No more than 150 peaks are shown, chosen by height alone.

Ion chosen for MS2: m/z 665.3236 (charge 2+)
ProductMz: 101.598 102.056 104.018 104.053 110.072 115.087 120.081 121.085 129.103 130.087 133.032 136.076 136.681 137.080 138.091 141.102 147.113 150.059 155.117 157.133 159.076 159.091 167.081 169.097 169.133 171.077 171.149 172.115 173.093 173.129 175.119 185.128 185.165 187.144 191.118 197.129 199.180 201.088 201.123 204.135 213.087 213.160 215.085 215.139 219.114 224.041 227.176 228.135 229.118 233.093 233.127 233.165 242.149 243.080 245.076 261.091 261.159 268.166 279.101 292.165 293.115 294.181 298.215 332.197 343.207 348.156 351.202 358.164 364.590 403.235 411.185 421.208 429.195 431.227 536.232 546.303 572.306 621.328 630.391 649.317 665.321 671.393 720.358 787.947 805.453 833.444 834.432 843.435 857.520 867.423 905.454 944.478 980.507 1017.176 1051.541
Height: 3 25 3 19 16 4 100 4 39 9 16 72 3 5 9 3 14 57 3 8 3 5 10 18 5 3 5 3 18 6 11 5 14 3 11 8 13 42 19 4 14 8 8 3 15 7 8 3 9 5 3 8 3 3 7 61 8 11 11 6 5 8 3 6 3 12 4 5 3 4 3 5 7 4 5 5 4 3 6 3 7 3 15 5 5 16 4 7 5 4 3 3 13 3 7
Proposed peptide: YKEDIALFAEM
Match confidence: firm, 99%
Calculated monoisotopic mass: 1328.6322 Da
Mass error: +0.3 ppm
Bond coverage: 9 of 10
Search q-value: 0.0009
Measured neutral mass: 1328.633 Da
Order not shown by the fragments: Y1-K2
Matched peaks: imm(E) 102.056 | imm(M) 104.053 | imm(F) 120.081 | imm(F) iso1 121.085 | imm(Y) 136.076 | imm(Y) iso1 137.080 | y1 150.059 | y2-H2O 261.091 | y2 279.101 | b2 292.165 | int IAL 298.215 | int ALF 332.197 | int FAE 348.156 | int ALFA 403.235 | b3 421.208 | int EDIA 429.195 | b4 536.232 | a5 621.328 | b5 649.317 | prec++ 665.321 | b6 720.358 | b7 833.444 | b8 980.507 | b9 1051.541

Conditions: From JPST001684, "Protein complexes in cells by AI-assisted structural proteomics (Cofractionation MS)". The biological material was derived from Bacillus subtilis subsp. subtilis str. 168. Conditions of this sample: strain: 168. The digesting enzyme was trypsin. Recorded on Q Exactive.